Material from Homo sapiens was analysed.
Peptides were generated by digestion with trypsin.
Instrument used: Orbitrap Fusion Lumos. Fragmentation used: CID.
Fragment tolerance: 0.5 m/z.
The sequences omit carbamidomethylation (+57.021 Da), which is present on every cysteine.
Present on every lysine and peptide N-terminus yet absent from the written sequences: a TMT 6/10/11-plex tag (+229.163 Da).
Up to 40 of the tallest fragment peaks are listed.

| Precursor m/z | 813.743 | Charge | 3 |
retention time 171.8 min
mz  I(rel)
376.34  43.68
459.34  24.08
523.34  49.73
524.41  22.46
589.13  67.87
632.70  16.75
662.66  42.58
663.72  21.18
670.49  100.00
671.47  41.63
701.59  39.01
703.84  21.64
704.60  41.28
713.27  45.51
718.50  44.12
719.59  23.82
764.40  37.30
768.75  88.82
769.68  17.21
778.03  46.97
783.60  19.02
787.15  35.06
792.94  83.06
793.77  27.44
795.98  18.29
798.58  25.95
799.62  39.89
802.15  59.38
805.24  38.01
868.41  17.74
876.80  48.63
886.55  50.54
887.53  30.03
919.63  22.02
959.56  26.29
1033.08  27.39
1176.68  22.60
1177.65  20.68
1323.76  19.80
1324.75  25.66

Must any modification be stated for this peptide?
Yes. Present: oxidation on M15.

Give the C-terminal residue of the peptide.
K, that is, lysine.

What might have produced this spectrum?
LEFVSNQEFTESEFM[+15.9949]K (confidence 0.99)

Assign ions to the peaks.
670.49,y3
589.13,b8^2
886.55,y5
523.34,y2
713.27,b10^2
718.50,b4
376.34,y1
662.66,b9^2
671.47,y3+i
799.62,y4
887.53,y5+i
719.59,b4+i
1176.68,b8
524.41,y2+i
919.63,b6
703.84,b10-H2O^2
1177.65,b8+i
1323.76,b9
868.41,y5-H2O
632.70,y8^2

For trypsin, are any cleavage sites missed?
No, none.

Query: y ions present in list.
y1, y2, y3, y4, y5 and y8.

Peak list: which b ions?
b4, b6, b8, b9 and b10.

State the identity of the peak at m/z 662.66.
m/z 662.66 is assigned as b9^2, that is, the first 9 residues (LEFVSNQEF), charge 2+.